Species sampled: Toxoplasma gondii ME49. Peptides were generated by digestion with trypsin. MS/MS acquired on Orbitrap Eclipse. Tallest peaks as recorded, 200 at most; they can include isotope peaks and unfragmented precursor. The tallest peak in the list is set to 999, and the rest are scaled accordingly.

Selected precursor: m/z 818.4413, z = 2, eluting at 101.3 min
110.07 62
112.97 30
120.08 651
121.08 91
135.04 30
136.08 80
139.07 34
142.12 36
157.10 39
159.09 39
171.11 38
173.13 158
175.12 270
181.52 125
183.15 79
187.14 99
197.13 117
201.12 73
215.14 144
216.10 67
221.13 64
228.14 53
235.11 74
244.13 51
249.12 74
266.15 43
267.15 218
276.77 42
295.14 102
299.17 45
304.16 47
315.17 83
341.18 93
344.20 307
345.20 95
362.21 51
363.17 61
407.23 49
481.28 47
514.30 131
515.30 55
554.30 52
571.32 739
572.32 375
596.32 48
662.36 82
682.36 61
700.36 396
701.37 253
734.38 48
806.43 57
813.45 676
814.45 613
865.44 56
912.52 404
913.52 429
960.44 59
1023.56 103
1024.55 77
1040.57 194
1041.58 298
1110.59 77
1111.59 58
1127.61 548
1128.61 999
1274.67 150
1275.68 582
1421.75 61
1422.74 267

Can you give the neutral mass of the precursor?
In daltons, 1634.868, from (m/z − 1.00728) × 2.

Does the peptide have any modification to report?
No modifications to list.

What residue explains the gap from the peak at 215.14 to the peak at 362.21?
A residue mass of 147.07, that of phenylalanine (F), matches the observed gap of 147.07.

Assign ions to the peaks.
y1 +R (175.12) | y2 +E (304.16) | y4 +PL (514.30) | y5 +G (571.32) | y6 +E (700.36) | y7 +L (813.45) | y8 +V (912.52) | y9 +Q (1040.57) | y10 +S (1127.61) | y11 +F (1274.67) | y12 +F (1421.75) | b2 +LT (215.14) | b3 +F (362.21) | y5-NH3 (554.30) | y6-H2O (682.36) | y10-NH3 (1110.59) | b2-H2O (197.13) | b3-H2O (344.20) | a2 (187.14) | int SQ (216.10) | int TF-CO (221.13) | int QV (228.14) | int FS (235.11) | int TF (249.12) | int FF-CO (267.15) | int FF (295.14) | int SQV (315.17) | int FSQ (363.17) | F immonium (120.08) | F immonium iso1 (121.08) | b3-H2O iso1 (345.20) | y4 iso1 (515.30) | y5 iso1 (572.32) | y6 iso1 (701.37) | y7 iso1 (814.45) | y8 iso1 (913.52) | y10-NH3 iso1 (1111.59)

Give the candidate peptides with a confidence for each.
LTFFSQVLEGPLER [0.99]

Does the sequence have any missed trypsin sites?
No missed cleavages.

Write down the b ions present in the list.
b2 and b3.